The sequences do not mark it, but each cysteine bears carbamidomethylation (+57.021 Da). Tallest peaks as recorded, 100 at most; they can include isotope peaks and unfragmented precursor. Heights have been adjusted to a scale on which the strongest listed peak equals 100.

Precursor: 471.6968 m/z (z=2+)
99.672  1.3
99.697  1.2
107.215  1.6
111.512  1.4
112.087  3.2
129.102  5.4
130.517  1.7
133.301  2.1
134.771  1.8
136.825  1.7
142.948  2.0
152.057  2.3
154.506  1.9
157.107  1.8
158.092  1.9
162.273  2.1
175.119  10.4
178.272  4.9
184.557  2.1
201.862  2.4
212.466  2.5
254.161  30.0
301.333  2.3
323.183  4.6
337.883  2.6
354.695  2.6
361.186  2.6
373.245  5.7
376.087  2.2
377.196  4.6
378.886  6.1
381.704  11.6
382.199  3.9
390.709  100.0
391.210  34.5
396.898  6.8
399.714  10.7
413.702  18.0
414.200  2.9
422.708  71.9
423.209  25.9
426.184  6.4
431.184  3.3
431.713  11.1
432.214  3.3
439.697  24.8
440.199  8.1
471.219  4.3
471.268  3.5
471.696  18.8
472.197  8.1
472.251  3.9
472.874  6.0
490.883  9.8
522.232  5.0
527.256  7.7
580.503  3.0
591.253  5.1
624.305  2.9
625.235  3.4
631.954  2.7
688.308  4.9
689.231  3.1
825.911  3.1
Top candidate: RPS[Phospho]M[Oxidation]AER 99%
Chemical formula: C33H60N13O15PS; Calculated monoisotopic mass: 941.3790 Da; Precursor error: +0.0 ppm; Backbone bonds with an ion: 3 of 6; Measured neutral mass: 941.379 Da; Residues whose order the peaks leave open: R1-P2, M4-E6
Fragment annotation: 112.087 is immonium R-17 | 157.107 is y1-18 | 158.092 is y1-17 | 175.119 is y1 | 254.161 is b2 | 323.183 is b3-98 | 422.708 is parent-98^2 | 423.209 is parent-98^2 13C | 439.697 is parent-64^2 | 440.199 is parent-64^2 13C | 471.696 is parent^2 | 472.197 is parent^2 13C | 522.232 is y4 | 591.253 is y5-98 | 625.235 is y5-64 | 688.308 is y6-98 | 689.231 is y5

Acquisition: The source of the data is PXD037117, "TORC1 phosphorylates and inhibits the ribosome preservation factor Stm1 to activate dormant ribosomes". Species listed for the study: Saccharomyces cerevisiae and Homo sapiens. Instrument for these spectra: Orbitrap Fusion Lumos.